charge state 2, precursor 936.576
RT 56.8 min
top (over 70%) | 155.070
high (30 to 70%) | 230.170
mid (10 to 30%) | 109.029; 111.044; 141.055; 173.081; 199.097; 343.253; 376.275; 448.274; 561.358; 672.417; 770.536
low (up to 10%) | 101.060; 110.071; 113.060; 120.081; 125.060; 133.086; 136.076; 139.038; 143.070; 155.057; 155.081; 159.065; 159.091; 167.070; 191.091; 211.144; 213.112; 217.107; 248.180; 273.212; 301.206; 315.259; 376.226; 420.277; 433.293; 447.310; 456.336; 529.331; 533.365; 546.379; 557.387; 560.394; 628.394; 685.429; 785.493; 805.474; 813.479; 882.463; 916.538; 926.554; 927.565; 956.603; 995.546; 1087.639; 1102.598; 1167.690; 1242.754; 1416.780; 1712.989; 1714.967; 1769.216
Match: [+229.1629]-ILTDIMWPIIAK[+229.1629], probability 99%
Mods: a TMT 6/10/11-plex tag on the N-terminus and a TMT 6/10/11-plex tag on K12
Formula: C84[13C]8H152N16[15N]2O20S
Intensity explained: 29%
Cleavages seen: 10 of 11
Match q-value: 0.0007
From protein: Bifunctional coenzyme A synthase (COASY, Q13057)
Protein positions: 439-450
Measured neutral mass: 1871.137 Da
Residues the ladder does not order: P8-I9
Peak annotations:
159.091	immonium W
230.170	intact tag
315.259	a1
343.253	b1
376.275	y1
447.310	y2
456.336	b2
557.387	b3
560.394	y3
672.417	b4
770.536	y5
785.493	b5
916.538	b6
927.565	precursor-H2O++
956.603	y6
1087.639	y7
1102.598	b7
1416.780	y10

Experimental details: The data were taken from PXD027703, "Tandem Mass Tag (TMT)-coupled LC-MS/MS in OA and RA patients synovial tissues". Sampled organism(s): Homo sapiens. Digestion enzyme: trypsin. Run on Q Exactive, fragmented with HCD.